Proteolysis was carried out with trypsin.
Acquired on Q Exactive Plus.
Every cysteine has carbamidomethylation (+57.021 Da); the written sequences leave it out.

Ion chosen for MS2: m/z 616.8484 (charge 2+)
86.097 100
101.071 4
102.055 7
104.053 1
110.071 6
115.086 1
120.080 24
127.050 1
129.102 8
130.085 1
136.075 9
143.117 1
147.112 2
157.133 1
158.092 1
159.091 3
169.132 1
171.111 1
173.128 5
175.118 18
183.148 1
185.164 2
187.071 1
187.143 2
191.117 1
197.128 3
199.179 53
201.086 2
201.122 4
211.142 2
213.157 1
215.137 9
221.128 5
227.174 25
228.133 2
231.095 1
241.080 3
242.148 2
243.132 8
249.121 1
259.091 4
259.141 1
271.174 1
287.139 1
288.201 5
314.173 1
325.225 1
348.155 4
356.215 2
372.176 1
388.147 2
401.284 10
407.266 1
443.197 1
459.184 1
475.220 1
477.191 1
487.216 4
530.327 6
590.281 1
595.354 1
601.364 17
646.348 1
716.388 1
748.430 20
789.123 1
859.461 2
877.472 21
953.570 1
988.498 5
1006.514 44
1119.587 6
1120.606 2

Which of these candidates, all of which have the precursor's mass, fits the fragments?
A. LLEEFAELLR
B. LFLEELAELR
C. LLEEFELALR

Option A.

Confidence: 0.99
Annotation: L/I immonium (86.097), E immonium (102.055), F immonium (120.080), y1-17 (158.092), y1 (175.118), a2 (199.179), AE internal (201.086), LE-28 internal (215.137), b2 (227.174), EE-28 internal (231.095), EE-18 internal (241.080), LE internal (243.132), EE internal (259.091), y2-17 (271.174), y2 (288.201), EFA internal (348.155), b3 (356.215), LEE internal (372.176), y3 (401.284), EEFA internal (477.191), y4 (530.327), y5 (601.364), y6 (748.430), y7-18 (859.461), y7 (877.472), y8-18 (988.498), y8 (1006.514), y9 (1119.587)